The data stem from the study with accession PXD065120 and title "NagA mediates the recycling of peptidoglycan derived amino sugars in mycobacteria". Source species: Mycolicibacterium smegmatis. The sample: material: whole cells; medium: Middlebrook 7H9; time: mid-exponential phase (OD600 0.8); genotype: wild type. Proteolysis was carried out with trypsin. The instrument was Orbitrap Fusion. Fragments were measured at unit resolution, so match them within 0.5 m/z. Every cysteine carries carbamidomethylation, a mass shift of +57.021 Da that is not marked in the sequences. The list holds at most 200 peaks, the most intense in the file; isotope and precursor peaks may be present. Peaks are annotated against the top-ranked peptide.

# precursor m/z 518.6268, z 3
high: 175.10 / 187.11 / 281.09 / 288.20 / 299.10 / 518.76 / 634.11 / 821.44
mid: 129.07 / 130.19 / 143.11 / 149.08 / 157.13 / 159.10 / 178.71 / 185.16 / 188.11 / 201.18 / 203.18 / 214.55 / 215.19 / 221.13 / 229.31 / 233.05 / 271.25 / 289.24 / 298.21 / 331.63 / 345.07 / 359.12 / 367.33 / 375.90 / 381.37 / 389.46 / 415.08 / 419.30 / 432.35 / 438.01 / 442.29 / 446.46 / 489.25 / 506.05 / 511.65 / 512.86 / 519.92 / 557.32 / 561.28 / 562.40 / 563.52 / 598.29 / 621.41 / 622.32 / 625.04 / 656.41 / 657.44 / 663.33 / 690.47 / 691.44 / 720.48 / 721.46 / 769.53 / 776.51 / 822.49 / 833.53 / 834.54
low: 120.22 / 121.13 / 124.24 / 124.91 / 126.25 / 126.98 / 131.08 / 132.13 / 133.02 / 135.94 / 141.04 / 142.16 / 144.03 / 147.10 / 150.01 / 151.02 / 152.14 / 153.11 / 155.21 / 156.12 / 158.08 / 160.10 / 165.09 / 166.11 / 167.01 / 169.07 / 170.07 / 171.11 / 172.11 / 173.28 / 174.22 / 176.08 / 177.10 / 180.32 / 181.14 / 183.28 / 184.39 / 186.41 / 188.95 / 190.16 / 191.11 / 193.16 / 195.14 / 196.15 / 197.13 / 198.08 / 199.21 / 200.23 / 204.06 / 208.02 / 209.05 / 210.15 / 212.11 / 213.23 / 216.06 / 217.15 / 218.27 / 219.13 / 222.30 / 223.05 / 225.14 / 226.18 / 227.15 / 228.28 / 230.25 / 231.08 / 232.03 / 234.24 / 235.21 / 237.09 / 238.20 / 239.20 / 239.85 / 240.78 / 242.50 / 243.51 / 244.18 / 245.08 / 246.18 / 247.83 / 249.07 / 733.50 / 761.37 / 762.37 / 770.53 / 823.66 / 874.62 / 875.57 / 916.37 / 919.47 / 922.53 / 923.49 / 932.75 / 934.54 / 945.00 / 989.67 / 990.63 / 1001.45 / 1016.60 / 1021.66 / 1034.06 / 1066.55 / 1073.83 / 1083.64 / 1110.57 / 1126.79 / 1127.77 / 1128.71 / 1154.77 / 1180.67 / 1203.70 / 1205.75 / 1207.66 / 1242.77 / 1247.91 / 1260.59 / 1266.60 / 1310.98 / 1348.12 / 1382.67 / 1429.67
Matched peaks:
  175.10 y1 +R
  288.20 y2 +L
  663.33 y5 +FID
  776.51 y6 +I
  875.57 y7 +V
  989.67 y9 +GG
  621.41 y11++ +DH
  214.55 b3++ +RRD
  446.46 b8++
  298.21 b8+++
  634.11 b11++ +FID
  271.25 y2-NH3
  625.04 b11-H2O++
  129.07 a1
  157.13 y1-H2O or b2++
  690.47 b12++ or y12-H2O++
  120.22 immonium F
  990.63 y9 iso1
Top hit: RRDHGGVIFIDLR, 99%
Mass error: -0.0 ppm | Explained intensity: 30% | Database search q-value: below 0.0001 | From protein: Aspartate--tRNA(Asp/Asn) ligase (aspS, A0QWN3) | Protein positions: 28-40 | Taxon: Mycolicibacterium smegmatis | Stretches of unproven order: F9-D11